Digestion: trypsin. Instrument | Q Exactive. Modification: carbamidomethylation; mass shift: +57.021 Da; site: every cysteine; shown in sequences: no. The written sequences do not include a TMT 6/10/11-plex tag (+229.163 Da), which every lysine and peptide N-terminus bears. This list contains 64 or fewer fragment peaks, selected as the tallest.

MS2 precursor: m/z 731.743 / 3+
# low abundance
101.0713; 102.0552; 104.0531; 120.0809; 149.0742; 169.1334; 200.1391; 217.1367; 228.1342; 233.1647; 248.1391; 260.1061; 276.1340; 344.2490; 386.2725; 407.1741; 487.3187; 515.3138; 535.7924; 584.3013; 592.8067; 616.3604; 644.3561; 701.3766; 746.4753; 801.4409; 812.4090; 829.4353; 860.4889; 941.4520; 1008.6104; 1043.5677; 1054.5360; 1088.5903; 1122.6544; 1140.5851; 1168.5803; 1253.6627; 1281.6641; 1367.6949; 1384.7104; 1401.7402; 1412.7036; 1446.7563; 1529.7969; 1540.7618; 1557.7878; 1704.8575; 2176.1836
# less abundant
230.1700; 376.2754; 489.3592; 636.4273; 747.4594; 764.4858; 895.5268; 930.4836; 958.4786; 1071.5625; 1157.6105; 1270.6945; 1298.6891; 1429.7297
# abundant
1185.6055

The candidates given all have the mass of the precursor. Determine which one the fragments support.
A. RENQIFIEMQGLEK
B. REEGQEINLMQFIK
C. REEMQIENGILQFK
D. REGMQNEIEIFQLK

Candidate B.

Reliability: confident
Ions assigned:
376.2754 → y1
489.3592 → y2
636.4273 → y3
764.4858 → y4
895.5268 → y5
1008.6104 → y6
1122.6544 → y7
386.2725 → b1
515.3138 → b2
644.3561 → b3
701.3766 → b4
829.4353 → b5
958.4786 → b6
1071.5625 → b7
1185.6055 → b8
1298.6891 → b9
1429.7297 → b10
1557.7878 → b11
1704.8575 → b12
746.4753 → y4-H2O
747.4594 → y4-NH3
812.4090 → b5-NH3
941.4520 → b6-NH3
1054.5360 → b7-NH3
1168.5803 → b8-NH3
584.3013 → b8-H2O 2+
1281.6641 → b9-NH3
1412.7036 → b10-NH3
1540.7618 → b11-NH3
487.3187 → a2
616.3604 → a3
801.4409 → a5
930.4836 → a6
1043.5677 → a7
1157.6105 → a8
1270.6945 → a9
1401.7402 → a10
1529.7969 → a11
200.1391 → IN-CO internal
228.1342 → IN internal
248.1391 → QF-CO internal
260.1061 → MQ internal
276.1340 → QF internal
407.1741 → MQF internal
101.0713 → immonium Q
102.0552 → immonium E
104.0531 → immonium M
120.0809 → immonium F
230.1700 → tag ion